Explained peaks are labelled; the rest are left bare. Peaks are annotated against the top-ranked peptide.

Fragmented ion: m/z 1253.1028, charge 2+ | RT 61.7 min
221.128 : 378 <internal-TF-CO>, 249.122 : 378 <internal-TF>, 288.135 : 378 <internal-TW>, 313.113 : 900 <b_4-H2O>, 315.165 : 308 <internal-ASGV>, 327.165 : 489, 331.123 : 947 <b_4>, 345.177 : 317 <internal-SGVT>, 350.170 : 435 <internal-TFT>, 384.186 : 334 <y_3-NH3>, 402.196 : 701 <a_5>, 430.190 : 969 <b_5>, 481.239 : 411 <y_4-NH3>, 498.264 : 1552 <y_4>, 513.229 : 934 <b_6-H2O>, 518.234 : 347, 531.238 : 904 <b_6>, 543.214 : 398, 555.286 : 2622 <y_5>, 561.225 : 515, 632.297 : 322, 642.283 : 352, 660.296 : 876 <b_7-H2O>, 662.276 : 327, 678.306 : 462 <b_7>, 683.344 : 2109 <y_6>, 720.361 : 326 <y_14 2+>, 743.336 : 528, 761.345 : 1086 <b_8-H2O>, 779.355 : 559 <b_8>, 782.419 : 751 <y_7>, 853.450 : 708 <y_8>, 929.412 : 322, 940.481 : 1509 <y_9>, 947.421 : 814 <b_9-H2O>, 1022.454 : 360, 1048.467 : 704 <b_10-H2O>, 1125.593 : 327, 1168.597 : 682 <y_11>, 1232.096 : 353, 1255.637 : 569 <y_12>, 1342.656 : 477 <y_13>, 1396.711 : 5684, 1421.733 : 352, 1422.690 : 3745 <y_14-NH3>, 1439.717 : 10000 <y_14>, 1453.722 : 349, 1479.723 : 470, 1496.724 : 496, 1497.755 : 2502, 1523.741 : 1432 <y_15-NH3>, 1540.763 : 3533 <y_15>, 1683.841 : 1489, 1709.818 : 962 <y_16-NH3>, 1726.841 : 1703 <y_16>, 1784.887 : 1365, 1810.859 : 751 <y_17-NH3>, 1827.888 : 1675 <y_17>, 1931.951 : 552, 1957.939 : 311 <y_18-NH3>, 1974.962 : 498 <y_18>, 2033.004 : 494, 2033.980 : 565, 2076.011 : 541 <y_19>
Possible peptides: {"DASGVTFTWTPSSGK(carb)SAVQGPPER": "90%"}
Modified residues: carbamylation on K15; Calculated monoisotopic mass: 2504.1932 Da; Precursor mass error: -0.9 ppm; Explained intensity: 72%; Protein match: Immunoglobulin heavy constant alpha 1 (IGHA1, P01876); Organism: Homo sapiens

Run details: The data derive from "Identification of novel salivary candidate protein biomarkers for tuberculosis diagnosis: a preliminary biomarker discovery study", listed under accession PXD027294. The sample derives from Homo sapiens. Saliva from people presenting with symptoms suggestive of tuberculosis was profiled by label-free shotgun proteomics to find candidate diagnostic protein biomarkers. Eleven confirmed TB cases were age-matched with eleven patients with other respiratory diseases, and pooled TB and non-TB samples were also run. Sample conditions: material: saliva. Enzymatic digestion was performed using trypsin. Acquired on Q Exactive with HCD.